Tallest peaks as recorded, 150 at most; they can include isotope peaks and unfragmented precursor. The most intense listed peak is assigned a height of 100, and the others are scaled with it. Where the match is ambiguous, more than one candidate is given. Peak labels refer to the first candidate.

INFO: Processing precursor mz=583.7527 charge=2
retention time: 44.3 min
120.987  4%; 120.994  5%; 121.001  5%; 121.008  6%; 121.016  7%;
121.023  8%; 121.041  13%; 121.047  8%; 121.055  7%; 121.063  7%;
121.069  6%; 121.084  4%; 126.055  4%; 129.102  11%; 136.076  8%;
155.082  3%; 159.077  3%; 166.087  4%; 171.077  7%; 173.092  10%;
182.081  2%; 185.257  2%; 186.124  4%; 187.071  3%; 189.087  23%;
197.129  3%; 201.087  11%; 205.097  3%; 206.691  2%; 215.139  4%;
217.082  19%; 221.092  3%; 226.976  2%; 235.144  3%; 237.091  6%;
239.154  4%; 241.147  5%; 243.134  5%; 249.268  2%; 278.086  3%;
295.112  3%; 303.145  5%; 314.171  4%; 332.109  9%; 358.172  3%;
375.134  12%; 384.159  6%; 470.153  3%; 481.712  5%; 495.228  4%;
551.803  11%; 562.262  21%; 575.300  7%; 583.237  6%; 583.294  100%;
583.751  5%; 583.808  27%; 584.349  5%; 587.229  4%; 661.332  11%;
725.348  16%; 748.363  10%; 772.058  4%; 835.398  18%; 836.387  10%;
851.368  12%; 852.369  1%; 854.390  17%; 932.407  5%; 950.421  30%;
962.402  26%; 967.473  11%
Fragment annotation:
y1 205.097
y5 562.262
y6 661.332
y7 748.363
y8 835.398
y9 950.421
b2 217.082
b3 332.109
b10 962.402
b10 2+ 481.712
y9-H2O 932.407
b6-H2O 587.229
a2 189.087
prec 2+ 583.751
int(GKGD) 358.172
Best hit: SEDSSVGKGDW, 0.99
Modified residues: none
Chemical formula: C48H71N13O21
Calculated monoisotopic mass: 1165.4887 Da
Precursor error: +1.8 ppm
Share of listed intensity explained: 30%
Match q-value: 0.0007
Taxon: Homo sapiens
Precursor neutral mass: 1165.491 Da
Likely interfering peptide: AELESSKEQF (2+), giving y1 166.087, b2 201.087, b3 314.171, y6 725.348, y7 854.390, y8 967.473

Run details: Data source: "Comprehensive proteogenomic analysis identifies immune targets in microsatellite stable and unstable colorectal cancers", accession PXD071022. The sample analysed here came from Homo sapiens. Sample details: material: primary tumor tissue (colon); clinical group: colorectal signet ring cell carcinoma; extract: HLA class I peptides (W6/32 immunoprecipitation). These are peptides measured without any protease digest. Spectra from Orbitrap Ascend.